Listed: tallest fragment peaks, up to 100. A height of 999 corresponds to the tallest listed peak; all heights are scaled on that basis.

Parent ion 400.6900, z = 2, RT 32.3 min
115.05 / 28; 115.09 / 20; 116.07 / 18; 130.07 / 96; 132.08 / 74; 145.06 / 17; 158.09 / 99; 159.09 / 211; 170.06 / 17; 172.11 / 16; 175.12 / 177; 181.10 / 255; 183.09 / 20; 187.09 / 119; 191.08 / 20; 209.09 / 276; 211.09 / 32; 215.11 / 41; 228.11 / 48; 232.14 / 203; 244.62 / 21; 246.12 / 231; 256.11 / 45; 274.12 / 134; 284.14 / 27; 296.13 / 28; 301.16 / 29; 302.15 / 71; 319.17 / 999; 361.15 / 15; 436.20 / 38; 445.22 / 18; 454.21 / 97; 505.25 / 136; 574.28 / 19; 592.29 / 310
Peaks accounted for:
y1: 175.12
y2: 232.14
y3: 319.17
y4: 505.25
y5: 592.29
b2: 209.09
b3: 296.13
y1-NH3: 158.09
y2-NH3: 215.11
y3-H2O: 301.16
y3-NH3: 302.15
y4-NH3²⁺: 244.62
y5-H2O: 574.28
b2-H2O: 191.08
a2: 181.10
int. SG: 145.06
int. SW-CO: 246.12
int. SW-H2O: 256.11
int. SW: 274.12
int. SWS: 361.15
W immonium: 159.09
Proposed peptide: [Gln->pyro-Glu]-QPSWSGR
Reliability: near certain
Matched intensity: 83%
Protein's organism: Homo sapiens
Measured neutral mass: 799.365 Da
Stretches of unproven order: Q1-P2

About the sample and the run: The sample is from Homo sapiens. Note that fragmentation was by HCD.